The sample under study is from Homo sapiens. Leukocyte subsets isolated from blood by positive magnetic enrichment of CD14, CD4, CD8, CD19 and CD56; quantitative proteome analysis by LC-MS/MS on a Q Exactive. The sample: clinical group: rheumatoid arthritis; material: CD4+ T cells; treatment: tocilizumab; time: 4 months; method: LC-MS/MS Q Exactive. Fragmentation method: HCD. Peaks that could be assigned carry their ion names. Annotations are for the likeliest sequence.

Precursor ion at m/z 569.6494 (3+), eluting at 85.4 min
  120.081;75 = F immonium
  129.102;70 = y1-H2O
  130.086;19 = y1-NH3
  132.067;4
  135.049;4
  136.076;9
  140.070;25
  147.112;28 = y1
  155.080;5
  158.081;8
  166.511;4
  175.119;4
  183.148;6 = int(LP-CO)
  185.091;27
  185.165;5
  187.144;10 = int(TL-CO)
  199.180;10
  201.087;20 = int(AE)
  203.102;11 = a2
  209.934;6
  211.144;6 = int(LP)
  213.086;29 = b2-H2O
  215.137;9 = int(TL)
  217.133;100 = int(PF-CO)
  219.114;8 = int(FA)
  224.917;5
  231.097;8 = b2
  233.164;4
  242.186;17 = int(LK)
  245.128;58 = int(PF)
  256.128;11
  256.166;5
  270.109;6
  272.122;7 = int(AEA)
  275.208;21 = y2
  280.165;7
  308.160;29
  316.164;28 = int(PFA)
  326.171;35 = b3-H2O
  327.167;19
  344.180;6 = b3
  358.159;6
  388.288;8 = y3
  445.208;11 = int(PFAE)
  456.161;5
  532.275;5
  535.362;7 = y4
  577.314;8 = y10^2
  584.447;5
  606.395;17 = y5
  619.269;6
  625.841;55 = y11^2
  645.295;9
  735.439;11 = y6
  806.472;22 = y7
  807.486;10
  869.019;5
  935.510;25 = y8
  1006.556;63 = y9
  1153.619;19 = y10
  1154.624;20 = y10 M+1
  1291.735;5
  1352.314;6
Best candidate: ETLLPFAEAEAFLKK
Confidence in the match: almost certain
Alternatives: none found
PTMs: none
Formula: C81H127N17O23
Intensity explained: 76%
Source protein: MAP7 domain-containing protein 1 (MAP7D1, Q3KQU3)
Order not shown by the fragments: E1-T2